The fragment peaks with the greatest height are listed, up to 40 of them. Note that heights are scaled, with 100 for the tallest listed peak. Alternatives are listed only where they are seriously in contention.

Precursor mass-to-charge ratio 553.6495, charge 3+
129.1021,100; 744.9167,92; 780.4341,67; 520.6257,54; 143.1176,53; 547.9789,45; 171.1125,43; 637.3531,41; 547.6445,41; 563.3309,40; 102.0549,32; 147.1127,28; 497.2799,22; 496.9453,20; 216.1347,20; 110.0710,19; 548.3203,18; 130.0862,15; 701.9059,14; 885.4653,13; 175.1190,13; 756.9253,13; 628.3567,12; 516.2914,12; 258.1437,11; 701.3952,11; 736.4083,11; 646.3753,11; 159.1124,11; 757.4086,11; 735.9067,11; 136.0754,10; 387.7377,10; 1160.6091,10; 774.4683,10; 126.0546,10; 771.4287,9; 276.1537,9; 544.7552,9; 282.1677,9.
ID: KQ[+0.9840]KIEATVGLQVSEK
Estimated confidence: fair
Alternative assignments: GISEAKVDKIIEAASK - speculative
Matched peaks under the best match: E immonium = 102.0549; y1-H2O = 129.1021; y1-NH3 = 130.0862; y1 = 147.1127; b2 = 258.1437; y2 = 276.1537; y10²⁺ = 516.2914; precursor-H2O³⁺ = 547.6445; precursor-NH3³⁺ = 547.9789; b5 = 628.3567; y12²⁺ = 637.3531; y13²⁺ = 701.3952; b14²⁺ = 756.9253; y14-NH3²⁺ = 757.4086; y11 = 1160.6091

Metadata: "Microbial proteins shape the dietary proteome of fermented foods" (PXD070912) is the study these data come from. Sample details: material: tempeh; extract: SDS lysate, S-Trap tryptic peptides. Digestion of the proteins employed trypsin. For these measurements the instrument was Orbitrap Exploris 480 and fragmentation was done by HCD.